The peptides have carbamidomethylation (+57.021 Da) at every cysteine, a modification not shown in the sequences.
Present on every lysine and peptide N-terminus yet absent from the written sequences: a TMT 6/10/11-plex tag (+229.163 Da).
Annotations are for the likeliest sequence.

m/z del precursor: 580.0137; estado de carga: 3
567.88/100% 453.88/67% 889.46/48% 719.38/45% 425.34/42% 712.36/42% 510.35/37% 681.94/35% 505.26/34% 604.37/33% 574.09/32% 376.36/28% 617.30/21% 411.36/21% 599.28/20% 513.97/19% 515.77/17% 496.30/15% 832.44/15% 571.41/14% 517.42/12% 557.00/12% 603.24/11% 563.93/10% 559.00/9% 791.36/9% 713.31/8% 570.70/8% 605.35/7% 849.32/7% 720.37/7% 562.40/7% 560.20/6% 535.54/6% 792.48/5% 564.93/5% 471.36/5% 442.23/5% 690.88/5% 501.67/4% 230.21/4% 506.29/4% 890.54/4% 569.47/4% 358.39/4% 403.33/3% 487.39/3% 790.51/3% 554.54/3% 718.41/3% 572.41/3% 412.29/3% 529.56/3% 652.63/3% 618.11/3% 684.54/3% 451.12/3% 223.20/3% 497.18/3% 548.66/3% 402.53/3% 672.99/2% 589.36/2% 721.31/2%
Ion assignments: [(376.36, "y1"), (505.26, "y2"), (604.37, "y3"), (719.38, "y4"), (832.44, "y5"), (889.46, "y6"), (513.97, "y7²⁺"), (690.88, "y10²⁺"), (471.36, "b2"), (599.28, "b3"), (712.36, "b4"), (425.34, "b5²⁺"), (453.88, "b6²⁺"), (510.35, "b7²⁺"), (567.88, "b8²⁺"), (617.30, "b9²⁺"), (681.94, "b10²⁺"), (559.00, "b8-H2O²⁺"), (571.41, "a3"), (574.09, "prec-H2O³⁺"), (506.29, "y2 iso1"), (605.35, "y3 iso1"), (713.31, "b4 iso1"), (720.37, "y4 iso1"), (890.54, "y6 iso1")]
Candidate: QIQLHGLDVEK, high, 99%
Modified residues: only the fixed ones | Error: +0.1 ppm | Cleavages seen: 10 of 10 | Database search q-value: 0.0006 | Species: Mus musculus | Stretches of unproven order: none

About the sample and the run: Biological source: Mus musculus. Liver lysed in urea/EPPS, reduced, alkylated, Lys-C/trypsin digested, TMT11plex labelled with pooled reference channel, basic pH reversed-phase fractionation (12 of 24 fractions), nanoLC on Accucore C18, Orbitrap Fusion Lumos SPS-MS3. Experimental condition: material: liver; strain: Collaborative Cross inbred strains (mixed); mixed: 10 Collaborative Cross mice of both sexes plus pooled reference channel. Proteins were digested with trypsin. Instrument used: Orbitrap Fusion Lumos. Fragmentation used: CID. Fragments were measured at unit resolution, so match them within 0.5 m/z.